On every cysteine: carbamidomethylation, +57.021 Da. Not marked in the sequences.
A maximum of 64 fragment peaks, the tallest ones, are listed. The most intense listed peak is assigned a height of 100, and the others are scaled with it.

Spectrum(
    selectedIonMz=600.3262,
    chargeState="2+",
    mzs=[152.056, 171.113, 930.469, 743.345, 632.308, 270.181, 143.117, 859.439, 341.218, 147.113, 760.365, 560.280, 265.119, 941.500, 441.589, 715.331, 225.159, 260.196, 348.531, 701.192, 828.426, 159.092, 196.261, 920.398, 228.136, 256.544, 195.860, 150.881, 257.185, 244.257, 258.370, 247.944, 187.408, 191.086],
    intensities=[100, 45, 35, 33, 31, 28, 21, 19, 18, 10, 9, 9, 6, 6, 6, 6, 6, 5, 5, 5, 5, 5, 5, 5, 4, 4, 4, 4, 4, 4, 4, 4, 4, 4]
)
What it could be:
1) GLVAVQGPEMAK: almost certain, 99%
Modifications: none
Chemical formula: C52H90N14O16S
Theoretical neutral mass: 1198.6380 Da
Explained intensity: 54%
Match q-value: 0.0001
Protein's organism: Caenorhabditis elegans
What each peak is:
y1 +K	147.113
y6	632.308
y7 +Q	760.365
y8 +V	859.439
y9 +A	930.469
b2 +GL	171.113
b3 +V	270.181
b4 +A	341.218
y7-NH3	743.345
a2	143.117
internal VQ	228.136

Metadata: The analysed material came from Caenorhabditis elegans. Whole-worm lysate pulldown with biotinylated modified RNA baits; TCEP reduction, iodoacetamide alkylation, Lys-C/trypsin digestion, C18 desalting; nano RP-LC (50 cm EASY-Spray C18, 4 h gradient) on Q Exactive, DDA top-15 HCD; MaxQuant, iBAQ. Sample conditions: material: whole worm lysate, RNA bait pulldown; time: gravid adult; medium: NGM plates with E. coli HB101. Proteolysis: trypsin. Acquired on Q Exactive. Multiply charged fragments may be listed at their singly charged m/z, since the data were charge-deconvoluted.